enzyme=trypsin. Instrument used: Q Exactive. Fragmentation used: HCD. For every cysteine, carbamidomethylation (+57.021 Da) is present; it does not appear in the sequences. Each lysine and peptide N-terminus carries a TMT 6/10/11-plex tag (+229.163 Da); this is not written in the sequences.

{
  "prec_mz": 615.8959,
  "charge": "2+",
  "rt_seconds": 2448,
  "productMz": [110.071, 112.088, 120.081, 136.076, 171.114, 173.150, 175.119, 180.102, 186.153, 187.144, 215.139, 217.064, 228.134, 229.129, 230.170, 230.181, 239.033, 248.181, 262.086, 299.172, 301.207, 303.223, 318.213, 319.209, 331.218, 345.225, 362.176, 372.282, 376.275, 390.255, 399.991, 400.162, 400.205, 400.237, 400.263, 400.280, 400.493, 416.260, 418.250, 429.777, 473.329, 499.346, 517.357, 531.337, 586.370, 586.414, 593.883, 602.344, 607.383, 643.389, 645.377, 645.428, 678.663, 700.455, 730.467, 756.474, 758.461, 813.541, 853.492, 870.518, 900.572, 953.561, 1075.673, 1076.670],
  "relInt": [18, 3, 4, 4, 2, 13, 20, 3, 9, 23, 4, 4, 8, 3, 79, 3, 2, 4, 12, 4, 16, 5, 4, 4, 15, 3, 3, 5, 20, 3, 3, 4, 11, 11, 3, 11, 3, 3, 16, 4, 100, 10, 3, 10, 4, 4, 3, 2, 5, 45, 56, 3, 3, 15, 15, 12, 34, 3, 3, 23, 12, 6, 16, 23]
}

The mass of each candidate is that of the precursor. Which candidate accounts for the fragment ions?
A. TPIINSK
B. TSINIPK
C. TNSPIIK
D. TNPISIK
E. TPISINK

B, which is TSINIPK. A count of matched b and y ions gives 3 for A, 11 for B, 3 for C, 3 for D and 3 for E.

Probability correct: 0.99
Fragment annotation: 230.17 [cleaved tag], 303.22 [a1], 331.22 [b1], 376.28 [y1], 390.26 [a2], 400.24 [b2-H2O], 418.25 [b2], 473.33 [y2], 531.34 [b3], 586.41 [y3], 607.38 [parent-NH3(2+)], 645.38 [b4], 700.46 [y4], 730.47 [a5], 758.46 [b5], 813.54 [y5], 900.57 [y6]